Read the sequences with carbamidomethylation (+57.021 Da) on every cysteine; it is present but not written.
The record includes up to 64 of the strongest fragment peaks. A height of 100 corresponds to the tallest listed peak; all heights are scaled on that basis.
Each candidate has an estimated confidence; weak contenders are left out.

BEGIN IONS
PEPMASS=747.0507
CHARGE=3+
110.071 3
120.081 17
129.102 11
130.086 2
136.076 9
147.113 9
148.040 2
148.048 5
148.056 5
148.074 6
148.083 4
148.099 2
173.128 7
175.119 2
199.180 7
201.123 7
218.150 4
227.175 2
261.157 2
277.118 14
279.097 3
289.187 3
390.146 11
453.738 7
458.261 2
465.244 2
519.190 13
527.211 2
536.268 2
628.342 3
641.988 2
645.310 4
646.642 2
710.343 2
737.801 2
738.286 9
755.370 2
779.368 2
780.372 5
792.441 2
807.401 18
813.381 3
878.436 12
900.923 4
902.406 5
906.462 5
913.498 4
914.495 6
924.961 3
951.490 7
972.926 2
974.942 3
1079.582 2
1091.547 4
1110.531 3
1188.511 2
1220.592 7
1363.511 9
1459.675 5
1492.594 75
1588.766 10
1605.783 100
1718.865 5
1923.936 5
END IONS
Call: LGE[+14.0157]HNIEVLEGNEQFINAAK
Confidence in the match: long shot, 20%
Alternative assignments: LGEHNIE[+14.0157]VLEGNEQFINAAK [long shot, 20%]
Observed mass: 2238.130 Da
Fragment ions (best match): b7 at 807.401; imm. F at 120.081; y1-H2O at 129.102; y1 at 147.113; y2-NH3 at 201.123; y11 at 1220.592; b8^2 at 453.738; b8 at 906.462; b14-NH3^2 at 780.372; y10 at 1091.547; y2 at 218.150; imm. H at 110.071; y3 at 289.187; y1-NH3 at 130.086

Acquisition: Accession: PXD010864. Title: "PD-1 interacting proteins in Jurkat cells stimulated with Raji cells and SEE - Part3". In terms of species, the sample is from Homo sapiens. Affinity purification-mass spectrometry of Twin-Strep-tagged PD-1 expressed in Jurkat T cells to define the PD-1 interactome after contact with Raji B cells, with or without PD-L1 and the superantigen SEE. Cells were lysed before or 2 and 5 min after contact, with untagged PD-1 Jurkat cells as specificity controls, in three biological replicates. The runs here are peak lists from data-dependent runs used for spectral library building. Recorded for this sample: strain: Jurkat T cells with Raji B cells; material: cell lysate; extract: Strep-Tactin affinity purification of PD-1 complexes. Protein cleavage by trypsin. Spectra from Orbitrap Fusion Lumos. Where isotope peaks gave a fragment's charge, it was converted to its singly charged m/z.